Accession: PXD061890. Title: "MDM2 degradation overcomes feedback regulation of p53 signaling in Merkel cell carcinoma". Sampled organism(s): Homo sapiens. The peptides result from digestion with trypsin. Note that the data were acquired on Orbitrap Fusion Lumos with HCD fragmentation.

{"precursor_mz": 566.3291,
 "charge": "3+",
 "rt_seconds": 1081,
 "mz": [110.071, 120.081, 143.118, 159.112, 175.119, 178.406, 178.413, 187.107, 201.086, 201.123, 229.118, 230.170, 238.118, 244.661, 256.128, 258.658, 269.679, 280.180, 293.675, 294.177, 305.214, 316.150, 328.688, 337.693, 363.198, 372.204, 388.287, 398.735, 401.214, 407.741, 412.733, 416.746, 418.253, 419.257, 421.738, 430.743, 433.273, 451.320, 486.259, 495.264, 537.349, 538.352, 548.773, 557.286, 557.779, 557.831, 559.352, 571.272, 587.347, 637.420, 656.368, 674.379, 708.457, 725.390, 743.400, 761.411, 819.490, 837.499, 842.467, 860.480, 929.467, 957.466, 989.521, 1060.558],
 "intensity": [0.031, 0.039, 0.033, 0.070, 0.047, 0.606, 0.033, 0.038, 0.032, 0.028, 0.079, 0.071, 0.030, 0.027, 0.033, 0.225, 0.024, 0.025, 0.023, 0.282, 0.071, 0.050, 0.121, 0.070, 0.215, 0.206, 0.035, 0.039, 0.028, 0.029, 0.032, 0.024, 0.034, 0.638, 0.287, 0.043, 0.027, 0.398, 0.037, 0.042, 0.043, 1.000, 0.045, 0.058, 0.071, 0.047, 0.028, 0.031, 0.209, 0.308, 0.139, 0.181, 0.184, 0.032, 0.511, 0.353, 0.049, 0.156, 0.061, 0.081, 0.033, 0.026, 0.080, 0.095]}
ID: (+304.21)-NPASSVEAVSK(+304.21) (confidence 99%)
Mods: a TMTpro tag on the N-terminus and a TMTpro tag on K11; Formula: C61[13C]14H127N15[15N]4O24; Matched intensity: 62%; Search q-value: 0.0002; From protein: Ubinuclein-1 (UBN1, Q9NPG3); Position in protein: 668-678; Taxon: Homo sapiens; Order taken from the database: P2-A3
Marked peaks:
SV-CO internal 159.112
SV internal 187.107
EA internal 201.086
VE-CO internal 201.123
VE internal 229.118
PAS-H2O internal 238.118
PAS internal 256.128
y2++ 269.679
cleaved tag 305.214
SVE internal 316.150
b1 419.257
y1 451.320
y2 538.352
a3 559.352
PASSVE internal 571.272
b3 587.347
y3 637.420
b4-H2O 656.368
b4 674.379
y4 708.457
b5-H2O 743.400
b5 761.411
y5-H2O 819.490
y5 837.499
b6-H2O 842.467
b6 860.480
b7 989.521
b8 1060.558